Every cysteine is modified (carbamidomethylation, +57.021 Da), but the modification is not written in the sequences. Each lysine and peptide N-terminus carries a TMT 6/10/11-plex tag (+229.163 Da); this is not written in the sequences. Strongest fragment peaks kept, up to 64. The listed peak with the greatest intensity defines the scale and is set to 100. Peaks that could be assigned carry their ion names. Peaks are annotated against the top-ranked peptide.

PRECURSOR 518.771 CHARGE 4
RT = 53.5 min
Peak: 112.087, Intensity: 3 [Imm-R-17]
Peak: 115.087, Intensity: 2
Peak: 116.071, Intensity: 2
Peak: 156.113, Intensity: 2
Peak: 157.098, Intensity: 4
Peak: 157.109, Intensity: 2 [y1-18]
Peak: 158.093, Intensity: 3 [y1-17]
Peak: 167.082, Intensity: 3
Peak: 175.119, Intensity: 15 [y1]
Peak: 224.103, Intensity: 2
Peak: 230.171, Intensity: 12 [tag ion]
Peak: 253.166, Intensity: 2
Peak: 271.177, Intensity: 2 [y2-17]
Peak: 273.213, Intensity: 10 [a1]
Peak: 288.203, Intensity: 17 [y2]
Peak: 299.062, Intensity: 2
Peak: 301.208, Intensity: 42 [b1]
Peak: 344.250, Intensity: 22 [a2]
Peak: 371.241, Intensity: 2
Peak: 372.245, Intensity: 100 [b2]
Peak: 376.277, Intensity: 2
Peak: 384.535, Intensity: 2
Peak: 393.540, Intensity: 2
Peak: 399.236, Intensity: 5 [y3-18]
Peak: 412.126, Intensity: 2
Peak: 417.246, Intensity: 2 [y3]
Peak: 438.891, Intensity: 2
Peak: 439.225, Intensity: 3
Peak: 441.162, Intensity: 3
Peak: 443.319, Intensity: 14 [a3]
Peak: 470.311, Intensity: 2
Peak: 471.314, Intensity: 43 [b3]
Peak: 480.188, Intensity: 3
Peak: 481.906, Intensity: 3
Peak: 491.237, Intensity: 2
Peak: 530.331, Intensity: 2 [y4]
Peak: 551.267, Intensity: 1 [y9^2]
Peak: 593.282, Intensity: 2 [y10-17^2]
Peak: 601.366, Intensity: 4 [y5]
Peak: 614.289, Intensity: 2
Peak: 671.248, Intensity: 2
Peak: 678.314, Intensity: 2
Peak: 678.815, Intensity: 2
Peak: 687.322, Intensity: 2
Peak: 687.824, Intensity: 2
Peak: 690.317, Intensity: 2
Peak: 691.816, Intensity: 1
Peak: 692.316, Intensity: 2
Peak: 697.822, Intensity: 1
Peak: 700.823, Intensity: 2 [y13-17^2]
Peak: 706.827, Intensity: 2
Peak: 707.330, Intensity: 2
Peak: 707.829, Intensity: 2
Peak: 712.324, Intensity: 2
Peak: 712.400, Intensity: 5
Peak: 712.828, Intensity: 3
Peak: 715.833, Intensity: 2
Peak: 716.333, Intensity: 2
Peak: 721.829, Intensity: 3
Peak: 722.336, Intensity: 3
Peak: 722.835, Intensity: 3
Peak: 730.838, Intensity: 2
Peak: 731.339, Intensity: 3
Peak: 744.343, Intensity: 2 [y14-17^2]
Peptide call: AAVPSGASTGIYEALELR + a potassium ion in place of a proton (+37.956 Da) (site open) 0.90
Observed mass: 2071.055 Da

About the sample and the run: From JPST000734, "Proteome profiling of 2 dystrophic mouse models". Sample species: Mus musculus. Recorded for this sample: strain: C57BL/6 background; material: tibialis anterior muscle; health: mixed: healthy and Duchenne muscular dystrophy models; multiplexed genotypes: wild type, mdx, mdx52 (3 mice each); fraction: IEF fraction 47. Digestion protease: trypsin. MS2 spectra: HCD, acquired on Q Exactive.